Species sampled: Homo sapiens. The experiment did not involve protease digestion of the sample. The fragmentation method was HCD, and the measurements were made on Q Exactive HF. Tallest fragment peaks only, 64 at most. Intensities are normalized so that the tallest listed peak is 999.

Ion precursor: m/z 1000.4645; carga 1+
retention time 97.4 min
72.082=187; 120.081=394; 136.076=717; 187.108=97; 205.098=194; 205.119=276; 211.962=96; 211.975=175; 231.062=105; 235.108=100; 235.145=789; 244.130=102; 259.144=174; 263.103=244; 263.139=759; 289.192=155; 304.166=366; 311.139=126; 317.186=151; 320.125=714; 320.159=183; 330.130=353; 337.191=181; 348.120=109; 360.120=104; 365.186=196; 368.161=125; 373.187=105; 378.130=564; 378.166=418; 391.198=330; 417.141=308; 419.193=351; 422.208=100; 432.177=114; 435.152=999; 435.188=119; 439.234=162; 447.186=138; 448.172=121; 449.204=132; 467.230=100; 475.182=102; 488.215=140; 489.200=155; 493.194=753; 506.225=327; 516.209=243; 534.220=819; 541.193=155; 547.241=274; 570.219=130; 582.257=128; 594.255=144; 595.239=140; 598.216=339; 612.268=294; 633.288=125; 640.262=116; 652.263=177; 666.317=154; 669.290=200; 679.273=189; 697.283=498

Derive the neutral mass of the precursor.
(m/z − 1.00728) × 1 = 999.457 Da.

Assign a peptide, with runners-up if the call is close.
YVDDFGVSV (0.99)

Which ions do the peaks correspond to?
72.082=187 [imm(V)]; 120.081=394 [imm(F)]; 136.076=717 [imm(Y)]; 187.108=97 [y2-H2O]; 205.098=194 [?]; 205.119=276 [y2]; 211.962=96 [?]; 211.975=175 [?]; 231.062=105 [?]; 235.108=100 [?]; 235.145=789 [a2]; 244.130=102 [internal GVS]; 259.144=174 [?]; 263.103=244 [?]; 263.139=759 [b2]; 289.192=155 [?]; 304.166=366 [internal FGV]; 311.139=126 [?]; 317.186=151 [?]; 320.125=714 [internal DFG]; 320.159=183 [?]; 330.130=353 [internal VDD]; 337.191=181 [?]; 348.120=109 [?]; 360.120=104 [?]; 365.186=196 [?]; 368.161=125 [?]; 373.187=105 [?]; 378.130=564 [internal DDF]; 378.166=418 [b3]; 391.198=330 [internal FGVS]; 417.141=308 [?]; 419.193=351 [internal DFGV]; 422.208=100 [?]; 432.177=114 [?]; 435.152=999 [internal DDFG]; 435.188=119 [?]; 439.234=162 [?]; 447.186=138 [?]; 448.172=121 [?]; 449.204=132 [?]; 467.230=100 [?]; 475.182=102 [b4-H2O]; 488.215=140 [?]; 489.200=155 [?]; 493.194=753 [b4]; 506.225=327 [?]; 516.209=243 [?]; 534.220=819 [?]; 541.193=155 [?]; 547.241=274 [?]; 570.219=130 [?]; 582.257=128 [?]; 594.255=144 [?]; 595.239=140 [?]; 598.216=339 [?]; 612.268=294 [a5]; 633.288=125 [?]; 640.262=116 [b5]; 652.263=177 [?]; 666.317=154 [?]; 669.290=200 [a6]; 679.273=189 [b6-H2O]; 697.283=498 [b6]

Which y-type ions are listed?
y2.

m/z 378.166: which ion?
m/z 378.166 = b3; the first 3 residues (YVD), charge 1+.

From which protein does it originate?
Exostosin-2 (EXT2, Q93063), residues 114 to 122.